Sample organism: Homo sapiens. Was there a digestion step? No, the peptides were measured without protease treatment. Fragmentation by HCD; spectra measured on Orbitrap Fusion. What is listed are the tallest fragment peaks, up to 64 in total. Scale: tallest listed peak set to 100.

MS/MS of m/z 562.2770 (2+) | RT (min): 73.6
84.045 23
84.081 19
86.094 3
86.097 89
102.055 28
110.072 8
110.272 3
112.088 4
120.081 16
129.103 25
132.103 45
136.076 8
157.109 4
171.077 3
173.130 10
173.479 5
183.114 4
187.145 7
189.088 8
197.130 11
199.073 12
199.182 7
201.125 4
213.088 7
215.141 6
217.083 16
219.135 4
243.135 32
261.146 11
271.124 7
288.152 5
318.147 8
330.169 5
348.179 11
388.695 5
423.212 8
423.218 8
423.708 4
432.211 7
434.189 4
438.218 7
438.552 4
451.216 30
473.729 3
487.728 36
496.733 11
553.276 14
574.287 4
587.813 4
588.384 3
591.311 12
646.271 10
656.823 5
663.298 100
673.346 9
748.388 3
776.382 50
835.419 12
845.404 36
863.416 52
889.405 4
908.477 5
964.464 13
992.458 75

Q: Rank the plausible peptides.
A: RMYPDLSEL
Estimated confidence: 0.99
Runners-up: -

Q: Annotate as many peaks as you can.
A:
- 132.103: y1 +L
- 261.146: y2 +E
- 348.179: y3 +S
- 673.346: y6 +PDL
- 288.152: b2 +RM
- 451.216: b3 +Y
- 663.298: b5 +PD
- 776.382: b6 +L
- 388.695: b6^2
- 863.416: b7 +S
- 432.211: b7^2
- 992.458: b8 +E
- 496.733: b8^2
- 243.135: y2-18
- 330.169: y3-18
- 271.124: b2-17
- 434.189: b3-17
- 646.271: b5-17
- 845.404: b7-18
- 487.728: b8-18^2
- 423.218: a3
- 748.388: a6
- 835.419: a7
- 964.464: a8
- 553.276: precursor-18^2
- 173.130: LS-28 internal
- 183.114: LS-18 internal
- 189.088: SE-28 internal
- 199.073: SE-18 internal
- 201.125: LS internal
- 213.088: PD internal
- 217.083: SE internal
- 84.045: Imm-E-18
- 86.097: Imm-L/I
- 102.055: Imm-E
- 112.088: Imm-R-17
- 136.076: Imm-Y